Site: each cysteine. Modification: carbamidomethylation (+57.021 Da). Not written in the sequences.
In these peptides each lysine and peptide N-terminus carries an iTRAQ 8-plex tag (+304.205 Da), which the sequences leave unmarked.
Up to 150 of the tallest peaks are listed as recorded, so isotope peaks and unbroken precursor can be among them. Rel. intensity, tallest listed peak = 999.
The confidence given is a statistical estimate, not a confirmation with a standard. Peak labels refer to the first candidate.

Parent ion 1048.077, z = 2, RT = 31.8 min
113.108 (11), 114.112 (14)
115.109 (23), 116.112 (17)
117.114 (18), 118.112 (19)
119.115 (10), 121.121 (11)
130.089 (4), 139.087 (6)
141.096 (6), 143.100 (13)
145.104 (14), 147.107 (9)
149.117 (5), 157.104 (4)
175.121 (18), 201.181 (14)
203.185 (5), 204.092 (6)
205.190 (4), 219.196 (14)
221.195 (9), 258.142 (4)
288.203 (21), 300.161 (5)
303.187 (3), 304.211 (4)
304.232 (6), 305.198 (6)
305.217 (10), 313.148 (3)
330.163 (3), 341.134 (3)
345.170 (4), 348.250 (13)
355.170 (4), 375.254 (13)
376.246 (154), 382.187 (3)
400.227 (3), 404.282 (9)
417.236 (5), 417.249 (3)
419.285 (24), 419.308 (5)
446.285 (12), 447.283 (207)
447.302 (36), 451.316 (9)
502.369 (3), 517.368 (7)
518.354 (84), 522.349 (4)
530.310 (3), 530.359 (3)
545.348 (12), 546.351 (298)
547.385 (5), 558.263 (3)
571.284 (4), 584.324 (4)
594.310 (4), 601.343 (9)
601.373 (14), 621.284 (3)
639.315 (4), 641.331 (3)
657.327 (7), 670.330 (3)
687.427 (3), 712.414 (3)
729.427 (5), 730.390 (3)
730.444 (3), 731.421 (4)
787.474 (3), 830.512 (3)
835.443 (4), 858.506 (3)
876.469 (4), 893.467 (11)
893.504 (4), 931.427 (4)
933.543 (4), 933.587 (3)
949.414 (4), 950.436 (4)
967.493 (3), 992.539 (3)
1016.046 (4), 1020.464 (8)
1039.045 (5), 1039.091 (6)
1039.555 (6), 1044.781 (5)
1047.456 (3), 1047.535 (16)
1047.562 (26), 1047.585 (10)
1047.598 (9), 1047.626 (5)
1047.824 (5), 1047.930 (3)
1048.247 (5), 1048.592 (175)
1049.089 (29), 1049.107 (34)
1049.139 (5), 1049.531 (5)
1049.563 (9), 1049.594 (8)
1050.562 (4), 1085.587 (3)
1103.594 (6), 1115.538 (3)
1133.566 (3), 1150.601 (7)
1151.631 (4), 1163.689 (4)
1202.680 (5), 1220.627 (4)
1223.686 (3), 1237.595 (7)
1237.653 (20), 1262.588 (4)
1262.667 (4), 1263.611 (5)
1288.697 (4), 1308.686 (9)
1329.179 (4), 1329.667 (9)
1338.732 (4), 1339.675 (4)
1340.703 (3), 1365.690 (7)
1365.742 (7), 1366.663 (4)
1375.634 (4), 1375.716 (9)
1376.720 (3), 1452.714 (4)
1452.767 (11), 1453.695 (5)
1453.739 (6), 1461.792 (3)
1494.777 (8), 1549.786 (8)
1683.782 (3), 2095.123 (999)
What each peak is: 175.121 y1 +R, 288.203 y2 +L, 417.249 y3 +E, 601.373 y5 +AL, 893.467 y7 +YE, 992.539 y8 +V, 1150.601 y10 +TG, 1237.653 y11 +S, 1308.686 y12 +A, 1365.690 y13 +G, 1452.714 y14 +S, 1549.786 y15 +P, 376.246 b1 +A, 447.283 b2 +A, 546.351 b3 +V, 730.444 b5 +PS, 787.474 b6 +G, 858.506 b7 +A, 1103.594 b10 +STG, 1202.680 b11 +V, 1365.742 b12 +Y, 1494.777 b13 +E, 1133.566 y10-NH3, 1220.627 y11-NH3, 712.414 b5-H2O, 1085.587 b10-H2O, 348.250 a1, 419.285 a2, 518.354 a3, 1039.045 p-H2O^2, 2095.123 p, 258.142 int. TGV, 313.148 int. PSGA, 113.108 tag reporter, 114.112 tag reporter, 115.109 tag reporter, 116.112 tag reporter, 117.114 tag reporter, 118.112 tag reporter, 119.115 tag reporter, 121.121 tag reporter, 1039.555 p-H2O^2 isotope
Plausible peptides:
  AAVPSGASTGVYEALELR, very likely, 90%
Modified residues: only the fixed ones; Formula: C85[13C]7H151N24[15N]O30; Calculated mass: 2094.1264 Da; Intensity explained: 71%

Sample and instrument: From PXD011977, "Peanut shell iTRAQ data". Sample from Arachis hypogaea. Sample conditions: run type: fraction series; material: shell; extract: high-pH reversed-phase peptide fraction; itraq channels: mixed treatment conditions. Protease used: trypsin. Acquired on TripleTOF 5600.